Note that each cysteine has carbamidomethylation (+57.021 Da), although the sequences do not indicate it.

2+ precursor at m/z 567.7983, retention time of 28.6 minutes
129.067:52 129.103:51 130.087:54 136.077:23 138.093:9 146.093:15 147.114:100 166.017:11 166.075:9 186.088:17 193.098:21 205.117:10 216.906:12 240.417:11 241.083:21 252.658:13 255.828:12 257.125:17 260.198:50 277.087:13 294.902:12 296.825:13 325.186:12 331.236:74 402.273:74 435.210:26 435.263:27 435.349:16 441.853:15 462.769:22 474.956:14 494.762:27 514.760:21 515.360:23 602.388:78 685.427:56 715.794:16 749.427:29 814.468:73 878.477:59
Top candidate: AGQEM[+15.9949]SLAALK (confidence 99%)
Molecular formula: C47H83N13O17S | Theoretical neutral mass: 1133.5751 Da | Matched intensity: 70% | Bond coverage: 9 of 10 | Species: Homo sapiens
Fragment annotation:
129.067 52 b2
129.103 51 y1-H2O
130.087 54 y1-NH3
136.077 23 n/a
138.093 9 n/a
146.093 15 n/a
147.114 100 y1
166.017 11 n/a
166.075 9 n/a
186.088 17 GQ internal
193.098 21 n/a
205.117 10 n/a
216.906 12 n/a
240.417 11 n/a
241.083 21 n/a
252.658 13 n/a
255.828 12 n/a
257.125 17 b3
260.198 50 y2
277.087 13 EM[+15.9949] internal
294.902 12 n/a
296.825 13 n/a
325.186 12 n/a
331.236 74 y3
402.273 74 y4
435.210 26 n/a
435.263 27 n/a
435.349 16 n/a
441.853 15 n/a
462.769 22 n/a
474.956 14 n/a
494.762 27 y9-H2O++
514.760 21 n/a
515.360 23 y5
602.388 78 y6
685.427 56 y7-CH4SO
715.794 16 n/a
749.427 29 y7
814.468 73 y8-CH4SO
878.477 59 y8

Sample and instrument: The sample was obtained from Homo sapiens. Enzyme: trypsin. Fragmentation method: HCD.